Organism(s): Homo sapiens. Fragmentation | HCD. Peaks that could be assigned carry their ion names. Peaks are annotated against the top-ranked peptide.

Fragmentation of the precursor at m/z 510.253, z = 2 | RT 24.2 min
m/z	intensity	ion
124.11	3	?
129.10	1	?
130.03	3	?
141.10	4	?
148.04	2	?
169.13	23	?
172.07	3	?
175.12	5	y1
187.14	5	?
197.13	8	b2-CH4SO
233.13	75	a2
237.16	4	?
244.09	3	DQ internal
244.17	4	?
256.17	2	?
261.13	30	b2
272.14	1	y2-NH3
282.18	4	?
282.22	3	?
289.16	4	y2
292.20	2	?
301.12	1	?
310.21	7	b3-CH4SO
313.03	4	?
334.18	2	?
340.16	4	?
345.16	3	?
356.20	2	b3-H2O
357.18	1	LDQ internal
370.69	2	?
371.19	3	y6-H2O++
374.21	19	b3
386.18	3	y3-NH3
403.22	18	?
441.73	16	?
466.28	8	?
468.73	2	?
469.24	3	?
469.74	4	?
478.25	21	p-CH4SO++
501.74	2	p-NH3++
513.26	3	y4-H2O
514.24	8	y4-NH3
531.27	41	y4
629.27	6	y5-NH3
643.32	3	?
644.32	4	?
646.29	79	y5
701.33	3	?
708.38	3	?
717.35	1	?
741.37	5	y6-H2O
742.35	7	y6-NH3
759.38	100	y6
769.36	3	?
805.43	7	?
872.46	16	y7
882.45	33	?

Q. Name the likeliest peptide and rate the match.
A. M[Oxidation]LLDQNNR, 99%

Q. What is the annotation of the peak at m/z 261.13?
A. Peak m/z 261.13 -> b2: the first 2 residues (ML), charge 1+.

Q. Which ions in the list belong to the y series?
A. y1, y2, y4, y5, y6 and y7.